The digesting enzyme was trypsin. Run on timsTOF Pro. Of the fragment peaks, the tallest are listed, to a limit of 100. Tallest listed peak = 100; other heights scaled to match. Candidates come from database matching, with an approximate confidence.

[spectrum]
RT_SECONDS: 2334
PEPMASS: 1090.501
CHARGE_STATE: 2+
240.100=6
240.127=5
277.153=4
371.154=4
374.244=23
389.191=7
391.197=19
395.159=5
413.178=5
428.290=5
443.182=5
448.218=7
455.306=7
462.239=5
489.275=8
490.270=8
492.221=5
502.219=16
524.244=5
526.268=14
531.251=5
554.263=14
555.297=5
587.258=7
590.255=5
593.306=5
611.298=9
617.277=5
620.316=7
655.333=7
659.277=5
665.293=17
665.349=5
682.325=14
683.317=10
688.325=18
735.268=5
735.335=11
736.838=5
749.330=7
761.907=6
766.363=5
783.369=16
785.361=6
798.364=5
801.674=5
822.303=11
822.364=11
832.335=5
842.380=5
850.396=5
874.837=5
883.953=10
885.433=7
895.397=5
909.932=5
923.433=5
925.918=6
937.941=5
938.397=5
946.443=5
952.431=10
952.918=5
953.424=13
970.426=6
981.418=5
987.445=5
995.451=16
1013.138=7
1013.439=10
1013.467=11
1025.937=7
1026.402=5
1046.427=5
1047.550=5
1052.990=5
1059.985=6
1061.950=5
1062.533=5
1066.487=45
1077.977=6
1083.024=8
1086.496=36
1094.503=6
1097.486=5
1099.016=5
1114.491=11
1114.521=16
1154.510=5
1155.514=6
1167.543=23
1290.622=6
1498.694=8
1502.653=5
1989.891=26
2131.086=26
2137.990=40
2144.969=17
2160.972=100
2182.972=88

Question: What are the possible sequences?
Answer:
1. LYNYGATTETPFSDMN[Deamidated]GLGK (98%)

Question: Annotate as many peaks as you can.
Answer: 277.153 = b2 | 374.244 = y4 | 391.197 = b3 | 489.275 = y5 | 526.268 = a4 | 554.263 = b4 | 620.316 = y6 | 665.293 = b6-17 | 682.325 = b6 | 735.335 = y7 | 783.369 = b7 | 785.361 = y15^2 | 822.364 = y8 | 895.397 = y17^2 | 952.431 = y18^2 | 995.451 = b9-18 | 1013.467 = b9 | 1066.487 = y10 | 1097.486 = b10-17 | 1114.491 = b10 | 1167.543 = y11 | 1498.694 = y14